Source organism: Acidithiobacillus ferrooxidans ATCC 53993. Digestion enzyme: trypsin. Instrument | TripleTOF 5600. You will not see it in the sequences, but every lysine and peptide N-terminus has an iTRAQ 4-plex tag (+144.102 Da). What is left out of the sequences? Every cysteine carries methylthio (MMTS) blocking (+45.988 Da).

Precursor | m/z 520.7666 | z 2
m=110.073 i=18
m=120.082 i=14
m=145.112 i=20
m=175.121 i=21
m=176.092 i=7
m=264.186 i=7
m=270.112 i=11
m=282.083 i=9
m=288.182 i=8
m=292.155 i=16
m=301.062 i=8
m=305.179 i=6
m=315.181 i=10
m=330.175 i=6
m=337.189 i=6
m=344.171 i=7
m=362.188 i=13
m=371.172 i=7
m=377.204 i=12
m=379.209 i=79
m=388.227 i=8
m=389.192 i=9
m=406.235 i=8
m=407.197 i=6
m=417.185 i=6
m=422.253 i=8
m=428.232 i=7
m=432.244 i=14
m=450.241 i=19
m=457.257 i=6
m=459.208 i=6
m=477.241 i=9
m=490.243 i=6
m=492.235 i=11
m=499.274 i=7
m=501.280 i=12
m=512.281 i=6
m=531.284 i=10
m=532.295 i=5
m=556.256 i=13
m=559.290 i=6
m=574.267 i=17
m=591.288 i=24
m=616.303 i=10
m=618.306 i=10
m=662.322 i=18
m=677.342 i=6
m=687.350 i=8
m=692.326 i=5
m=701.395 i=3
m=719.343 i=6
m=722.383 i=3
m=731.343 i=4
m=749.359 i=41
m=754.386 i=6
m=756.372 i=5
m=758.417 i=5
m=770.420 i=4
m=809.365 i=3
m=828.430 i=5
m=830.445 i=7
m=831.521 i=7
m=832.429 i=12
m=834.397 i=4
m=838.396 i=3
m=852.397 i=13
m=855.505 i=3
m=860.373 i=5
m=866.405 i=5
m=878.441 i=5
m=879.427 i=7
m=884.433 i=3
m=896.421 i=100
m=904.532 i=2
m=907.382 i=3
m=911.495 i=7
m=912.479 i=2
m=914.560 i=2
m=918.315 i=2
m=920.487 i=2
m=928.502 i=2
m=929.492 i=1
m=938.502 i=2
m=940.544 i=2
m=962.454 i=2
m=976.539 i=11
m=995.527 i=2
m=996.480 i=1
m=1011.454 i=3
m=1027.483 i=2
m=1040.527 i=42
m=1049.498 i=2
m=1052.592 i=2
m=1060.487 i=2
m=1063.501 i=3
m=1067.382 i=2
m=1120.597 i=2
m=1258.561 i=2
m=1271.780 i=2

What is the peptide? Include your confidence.
FGTPDGFR
Reliability: confident

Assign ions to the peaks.
immonium F = 120.08; y1 = 175.12; a1 = 264.19; y3-NH3 = 362.19; y3 = 379.21; a3 = 422.25; b3-H2O = 432.24; b3 = 450.24; y5-NH3 = 574.27; y5 = 591.29; b5 = 662.32; y6 = 692.33; b6 = 719.34; y7-H2O = 731.34; y7 = 749.36; b7 = 866.41; prec = 1040.53